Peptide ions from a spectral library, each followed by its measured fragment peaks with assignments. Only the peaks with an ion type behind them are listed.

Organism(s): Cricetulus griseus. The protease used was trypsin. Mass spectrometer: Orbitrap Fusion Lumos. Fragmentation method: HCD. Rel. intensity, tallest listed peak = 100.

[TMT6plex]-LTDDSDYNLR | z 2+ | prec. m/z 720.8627
136.076 16 immonium Y
158.092 4 y1-17
175.119 21 y1
230.170 100 cleaved tag
271.177 6 y2-17
278.114 5 int YN
288.203 4 y2
315.260 26 a1
343.255 30 b1
385.220 7 y3-17
402.247 3 y3
444.302 14 b2
559.330 17 b3
565.310 50 y4
674.357 21 b4
761.389 4 b5
767.369 30 y6
858.406 4 b6-18
876.416 55 b6
882.396 19 y7
997.423 5 y8
1039.479 10 b7
1098.470 15 y9
1153.522 13 b8
Probability correct: 0.99

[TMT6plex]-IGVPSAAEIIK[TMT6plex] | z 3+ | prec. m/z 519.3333
201.087 9 int AE
230.170 35 cleaved tag
315.260 5 a1
343.255 10 b1
376.276 100 y1
400.276 22 b2
471.350 20 a3
489.361 99 y2
499.345 85 b3
602.445 31 y3
655.435 4 a5
665.419 39 b5-18
683.430 30 b5
713.477 6 y4-18
726.472 12 a6
731.487 13 y4
736.457 5 b6-18
754.467 43 b6
797.509 4 a7
802.524 5 y5
825.504 25 b7
926.552 7 a8
954.547 37 b8
Probability correct: 0.99

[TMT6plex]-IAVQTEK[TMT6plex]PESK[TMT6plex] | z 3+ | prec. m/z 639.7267
230.170 100 cleaved tag
315.260 20 a1
343.255 25 b1
376.277 10 y1
386.297 3 a2
414.292 27 b2
463.308 17 y2
485.366 3 a3
513.361 18 b3
523.835 13 y5^2+
588.356 6 y6^2+
592.352 4 y3
614.888 14 b7^2+
634.056 3 prec-17^3+
641.420 12 b4
689.404 60 y4
694.399 4 y8-17^2+
702.910 7 y8^2+
727.936 4 b9^2+
742.467 6 b5
752.444 8 y9^2+
787.963 18 y10^2+
843.514 4 a6
871.511 14 b6
1046.660 6 y5
1276.753 4 y7
1404.810 3 y8
Probability correct: 0.99

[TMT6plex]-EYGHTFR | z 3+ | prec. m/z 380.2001
120.081 10 immonium F
136.076 36 immonium Y
158.092 11 y1-17
167.093 5 int GH-28
175.119 38 y1
195.088 9 int GH
203.118 3 y3-18^2+
221.129 23 int TF-28
230.170 100 cleaved tag
231.113 3 int TF-18
239.114 4 int HT
249.123 4 int TF
271.646 9 y4-18^2+
280.651 3 y4^2+
296.136 3 int GHT
300.156 3 y5-18^2+
305.161 10 y2-17
322.188 17 y2
331.218 32 a1
359.213 61 b1
405.224 3 y3-18
423.235 29 y3
494.282 16 a2
522.276 30 b2
542.285 2 y4-18
551.303 5 a3
560.295 4 y4
579.297 28 b3
617.316 4 y5
Probability correct: 0.99

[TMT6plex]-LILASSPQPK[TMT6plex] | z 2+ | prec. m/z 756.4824
230.170 100 cleaved tag
315.259 15 a1
343.255 37 b1
376.276 31 y1
428.344 7 a2
456.338 32 b2
473.328 77 y2
569.423 23 b3
640.461 15 b4
698.440 24 y4
727.493 10 b5
785.472 10 y5
786.526 5 a6
796.513 12 b6-18
814.525 7 b6
872.505 9 y6
943.541 8 y7
1039.634 5 b8
1056.624 7 y8
1169.711 6 y9
Probability correct: 0.99

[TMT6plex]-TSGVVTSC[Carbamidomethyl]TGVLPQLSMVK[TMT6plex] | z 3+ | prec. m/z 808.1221
133.043 9 immonium C(cam)
159.077 4 int TG
198.124 12 int PQ-28
201.124 4 int VT
226.119 62 int PQ
230.171 69 cleaved tag
331.219 10 b1
339.204 19 int LPQ
376.277 77 y1
418.250 5 b2
426.235 7 int PQLS
475.272 19 b3
475.345 53 y2
516.311 5 y7^2+
546.346 23 a4
574.341 88 b4
606.386 33 y3
645.414 9 a5
673.409 100 b5
693.418 76 y4
756.447 12 b6-18
774.457 49 b6
806.502 48 y5
843.479 20 b7-18
861.489 30 b7
917.536 9 y6-17
934.561 12 y6
993.526 8 a8
1003.511 5 b8-18
1013.604 4 y7-18
1021.520 14 b8
1031.614 89 y7
1122.569 13 b9
1144.698 10 y8
1161.579 9 b10-18
1179.590 60 b10
1250.663 17 a11
1278.659 31 b11
1391.742 11 b12
Probability correct: 0.99